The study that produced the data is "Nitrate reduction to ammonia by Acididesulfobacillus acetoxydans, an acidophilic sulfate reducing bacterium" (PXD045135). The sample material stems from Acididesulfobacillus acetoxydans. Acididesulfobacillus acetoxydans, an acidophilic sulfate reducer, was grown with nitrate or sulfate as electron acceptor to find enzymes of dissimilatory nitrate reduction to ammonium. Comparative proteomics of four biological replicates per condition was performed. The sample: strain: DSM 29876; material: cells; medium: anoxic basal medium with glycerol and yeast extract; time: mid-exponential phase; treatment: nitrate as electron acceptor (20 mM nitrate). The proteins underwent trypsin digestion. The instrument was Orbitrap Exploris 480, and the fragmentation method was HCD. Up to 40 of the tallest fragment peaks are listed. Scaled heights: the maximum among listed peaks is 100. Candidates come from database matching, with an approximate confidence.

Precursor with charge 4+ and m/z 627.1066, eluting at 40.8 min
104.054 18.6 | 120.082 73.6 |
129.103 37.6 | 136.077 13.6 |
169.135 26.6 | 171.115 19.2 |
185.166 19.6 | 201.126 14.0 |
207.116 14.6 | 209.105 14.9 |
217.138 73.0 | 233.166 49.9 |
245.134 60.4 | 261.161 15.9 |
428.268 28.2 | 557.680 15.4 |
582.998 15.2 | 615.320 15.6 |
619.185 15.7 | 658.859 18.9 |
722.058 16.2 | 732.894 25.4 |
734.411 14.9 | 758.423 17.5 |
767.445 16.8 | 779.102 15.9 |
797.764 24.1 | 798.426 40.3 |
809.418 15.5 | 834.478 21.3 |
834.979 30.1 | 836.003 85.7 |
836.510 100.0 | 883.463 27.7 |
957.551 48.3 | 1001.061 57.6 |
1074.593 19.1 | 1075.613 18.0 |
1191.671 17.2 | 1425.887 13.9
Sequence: IMIFSGGEPLLRPDIVELVAHAK, 90%
Modifications: none | Formula: C115H189N29O31S | Calculated monoisotopic mass: 2504.3825 Da | Mass error: +5.9 ppm | Cleavages seen: 7 of 22 | Protein match: Coenzyme PQQ synthesis protein E (DEACI_2421, A0A8S0VXB5) | Species: Acididesulfobacillus acetoxydans | Neutral mass: 2504.397 Da
Ion assignments: y7 (767.445) | y11 (1191.671) | y15²⁺ (836.003) | y15³⁺ (557.680) | y18²⁺ (957.551) | y19²⁺ (1001.061) | y20²⁺ (1074.593) | b2 (245.134) | y1-H2O (129.103) | y2-NH3 (201.126) | a2 (217.138) | int(VA) (171.115) | int(AH) (209.105) | int(IF-CO) (233.166) | int(IF) (261.161) | imm. M (104.054) | imm. F (120.082) | y15²⁺ iso1 (836.510)